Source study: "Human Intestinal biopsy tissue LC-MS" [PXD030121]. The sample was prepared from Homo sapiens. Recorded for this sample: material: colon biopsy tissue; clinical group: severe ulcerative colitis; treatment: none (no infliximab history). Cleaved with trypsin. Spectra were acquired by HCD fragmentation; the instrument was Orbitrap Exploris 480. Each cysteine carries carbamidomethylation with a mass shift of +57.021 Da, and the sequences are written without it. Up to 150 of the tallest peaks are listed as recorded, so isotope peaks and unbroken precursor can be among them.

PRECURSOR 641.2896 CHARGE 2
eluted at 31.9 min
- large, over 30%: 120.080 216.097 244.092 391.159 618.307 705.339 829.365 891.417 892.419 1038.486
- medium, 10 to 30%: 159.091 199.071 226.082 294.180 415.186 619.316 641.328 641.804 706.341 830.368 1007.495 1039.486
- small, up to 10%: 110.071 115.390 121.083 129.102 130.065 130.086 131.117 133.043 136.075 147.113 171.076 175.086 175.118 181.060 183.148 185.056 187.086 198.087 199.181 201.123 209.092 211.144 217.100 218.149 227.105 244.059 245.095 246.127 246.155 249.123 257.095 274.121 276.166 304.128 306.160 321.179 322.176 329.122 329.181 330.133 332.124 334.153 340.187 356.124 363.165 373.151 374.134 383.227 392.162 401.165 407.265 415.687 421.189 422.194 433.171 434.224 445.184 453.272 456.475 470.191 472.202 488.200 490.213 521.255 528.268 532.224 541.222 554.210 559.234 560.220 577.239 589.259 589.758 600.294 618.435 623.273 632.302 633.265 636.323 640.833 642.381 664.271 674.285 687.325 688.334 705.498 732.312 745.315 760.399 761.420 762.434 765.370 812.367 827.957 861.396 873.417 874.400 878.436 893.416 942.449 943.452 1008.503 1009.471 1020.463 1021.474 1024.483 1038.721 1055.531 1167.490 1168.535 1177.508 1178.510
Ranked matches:
  NEFWSPSSEAK, probability 99%
Elemental formula: C57H80N14O20
Theoretical neutral mass: 1280.5673 Da
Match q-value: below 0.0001
Taxon: Homo sapiens
Neutral mass: 1280.565 Da
Order taken from the database: N1-E2, S8-E9
Annotated peaks: 120.080 immonium F, 121.083 immonium F M+1, 129.102 y1-H2O, 130.086 y1-NH3, 147.113 y1, 159.091 immonium W, 201.123 y2-NH3, 216.097 a2, 217.100 a2 M+1, 218.149 y2, 226.082 b2-H2O, 244.092 b2, 245.095 b2 M+1, 306.160 internal FW-CO, 329.181 y3-H2O, 334.153 internal FW, 363.165 a3, 373.151 b3-H2O, 374.134 b3-NH3, 391.159 b3, 392.162 b3 M+1, 401.165 internal PSSE, 421.189 internal FWS, 434.224 y4, 472.202 internal PSSEA, 521.255 y5, 559.234 b4-H2O, 577.239 b4, 600.294 y6-H2O, 618.307 y6, 619.316 y6 M+1, 664.271 b5, 687.325 y7-H2O, 688.334 y7-H2O M+1, 705.339 y7, 706.341 y7 M+1, 891.417 y8, 892.419 y8 M+1, 893.416 y8 M+2, 1038.486 y9, 1039.486 y9 M+1